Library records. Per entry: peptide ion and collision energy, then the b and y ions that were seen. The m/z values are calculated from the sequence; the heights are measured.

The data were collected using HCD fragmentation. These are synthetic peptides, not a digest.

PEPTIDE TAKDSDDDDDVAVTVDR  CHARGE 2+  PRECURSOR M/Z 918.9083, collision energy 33
173.092	9	b2+
175.119	46	y1+
290.146	13	y2+
301.187	9	b3+
389.214	13	y3+
416.214	38	b4+
490.262	65	y4+
503.246	10	b5+
589.330	21	y5+
618.273	14	b6+
660.367	41	y6+
733.300	8	b7+
759.436	37	y7+
832.866	100	y15++
848.327	7	b8+
868.384	15	y16++
874.463	29	y8+
963.354	5	b9+
989.490	27	y9+
1078.381	7	b10+
1104.517	28	y10+
1177.449	6	b11+
1219.544	32	y11+
1248.486	4	b12+
1334.571	22	y12+
1347.555	7	b13+
1421.603	45	y13+
1536.630	59	y14+
1662.698	2	b16+
1664.725	5	y15+

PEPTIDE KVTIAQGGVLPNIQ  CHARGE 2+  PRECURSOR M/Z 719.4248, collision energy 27
147.076	33	y1+
228.171	1	b2+
260.160	24	y2+
329.218	2	b3+
374.203	2	y3+
427.758	1	b9++
442.302	6	b4+
471.256	86	y4+
484.300	2	b10++
513.340	5	b5+
532.827	3	b11++
584.340	15	y5+
589.848	12	b12++
641.398	7	b6+
646.390	16	b13++
698.420	2	b7+
740.430	3	y7+
755.441	2	b8+
797.452	3	y8+
854.509	25	b9+
925.510	2	y9+
967.594	100	b10+
996.547	1	y10+
1064.646	2	b11+
1178.689	28	b12+
1291.773	19	b13+

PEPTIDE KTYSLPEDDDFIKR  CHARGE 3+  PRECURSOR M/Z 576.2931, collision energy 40
175.119	100	y1+
230.150	11	b2+
282.187	20	y4++
303.214	46	y2+
339.700	8	y5++
393.213	5	b3+
397.214	7	y6++
416.298	49	y3+
454.727	5	y7++
480.245	15	b4+
519.249	7	y8++
563.366	92	y4+
567.775	51	y9++
593.329	59	b5+
678.393	63	y5+
793.420	49	y6+
819.425	3	b7+
908.447	72	y7+
1037.490	51	y8+
1134.543	86	y9+
1164.505	3	b10+
1247.627	3	y10+
1334.659	7	y11+

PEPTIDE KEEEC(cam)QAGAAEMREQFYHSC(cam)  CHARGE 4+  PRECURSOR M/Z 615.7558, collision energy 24
179.048	5	y1+
266.081	2	y2+
338.634	6	b5++
387.187	2	b3+
402.663	14	b6++
403.139	3	y3+
438.182	12	b7++
466.693	4	b8++
486.536	3	y11+++
502.211	4	b9++
510.215	2	y12+++
516.230	8	b4+
529.222	3	y13+++
537.730	1	b10++
552.901	2	y14+++
563.740	2	y8++
566.203	2	y4+
629.261	11	y9++
648.931	2	y16+++
676.261	10	b5+
693.782	19	y10++
713.271	1	y5+
729.300	38	y11++
764.819	19	y12++
793.330	100	y13++
804.319	18	b6+
828.848	33	y14++
875.356	6	b7+
892.878	3	y15++
932.378	5	b8+
1003.415	2	b9+

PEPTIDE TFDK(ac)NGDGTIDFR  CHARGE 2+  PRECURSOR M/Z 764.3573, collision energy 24
175.119	14	y1+
249.123	26	b2+
322.187	67	y2+
364.150	14	b3+
437.214	53	y3+
534.256	29	b4+
550.298	9	y4+
582.786	11	y10++
640.299	35	y11++
648.299	13	b5+
651.346	9	y5+
708.367	60	y6+
823.394	14	y7+
880.416	75	y8+
994.459	100	y9+
1164.564	23	y10+
1279.591	78	y11+

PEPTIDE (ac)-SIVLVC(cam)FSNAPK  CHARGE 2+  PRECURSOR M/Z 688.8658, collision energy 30
147.113	4	y1+
243.134	30	b2+
244.166	27	y2+
315.203	9	y3+
342.202	100	b3+
412.192	3	y7++
429.246	9	y4+
455.286	49	b4+
461.726	3	y8++
516.278	11	y5+
518.268	2	y9++
554.355	14	b5+
567.802	2	y10++
663.346	16	y6+
714.385	1	b6+
823.377	60	y7+
922.445	61	y8+
1035.529	46	y9+
1133.566	6	b10+
1134.598	11	y10+

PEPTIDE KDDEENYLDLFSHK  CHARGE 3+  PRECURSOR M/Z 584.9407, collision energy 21
147.113	6	y1+
244.129	2	b2+
259.640	2	y4++
284.172	4	y2+
316.182	15	y5++
359.156	2	b3+
366.146	4	b6++
371.204	11	y3+
373.695	15	y6++
430.237	19	y7++
447.677	21	b7++
488.199	2	b4+
504.219	9	b8++
511.769	9	y8++
518.272	30	y4+
561.733	11	b9++
568.790	6	y9++
617.241	9	b5+
618.275	4	b10++
631.356	21	y5+
633.312	4	y10++
697.833	4	y11++
731.284	49	b6+
746.383	100	y6+
755.346	9	y12++
803.855	6	b13++
812.860	47	y13++
859.467	28	y7+
894.348	57	b7+
1007.432	4	b8+
1022.531	2	y8+
1122.459	15	b9+
1235.543	4	b10+

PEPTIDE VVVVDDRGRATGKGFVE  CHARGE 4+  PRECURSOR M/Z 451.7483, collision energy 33
148.060	45	y1+
199.144	43	b2+
247.129	21	y2+
298.213	3	b3+
393.219	6	y11+++
431.562	22	y12+++
451.925	1	b13+++
469.904	2	y13+++
502.927	12	y14+++
519.955	4	b15+++
535.950	100	y15+++
568.972	50	y16+++
579.314	3	y5+
589.325	7	y11++
646.839	5	y12++
677.383	2	b13++
704.352	5	y13++
705.894	2	b14++
753.887	9	y14++
779.428	4	b15++
803.421	3	y15++

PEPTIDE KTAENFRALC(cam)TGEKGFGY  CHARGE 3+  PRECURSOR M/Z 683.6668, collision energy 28
182.081	17	y1+
230.150	10	b2+
239.103	16	y2+
386.171	4	y3+
424.225	2	b7++
430.230	2	b4+
443.193	2	y4+
459.743	2	b8++
516.285	4	b9++
571.287	13	y5+
596.301	6	b10++
646.824	2	b11++
675.335	6	b12++
679.830	2	y12++
691.341	2	b6+
700.330	2	y6+
739.856	17	b13++
753.364	5	y13++
757.352	5	y7+
803.904	12	b14++
810.385	15	y14++
832.415	17	b15++
858.399	8	y8+
874.907	18	y15++
905.949	3	b16++
910.425	70	y16++
934.460	4	b17++
960.949	100	y17++
1018.430	5	y9+
1478.706	2	b13+

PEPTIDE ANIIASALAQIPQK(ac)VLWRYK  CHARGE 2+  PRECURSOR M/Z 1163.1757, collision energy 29
186.087	8	b2+
299.171	14	b3+
412.255	7	b4+
466.277	5	y3+
483.293	3	b5+
570.325	2	b6+
641.362	8	b7+
652.357	5	y4+
754.446	7	b8+
765.441	6	y5+
825.483	7	b9+
864.509	3	y6+
922.033	2	y15++
953.541	6	b10+
957.552	2	y16++
1014.094	2	y17++
1066.625	6	b11+
1163.678	100	b12+
1259.726	45	y9+
1372.810	8	y10+
1500.869	8	y11+
1571.906	10	y12+
1684.990	5	y13+
1756.027	2	y14+
1843.059	3	y15+
1914.096	2	y16+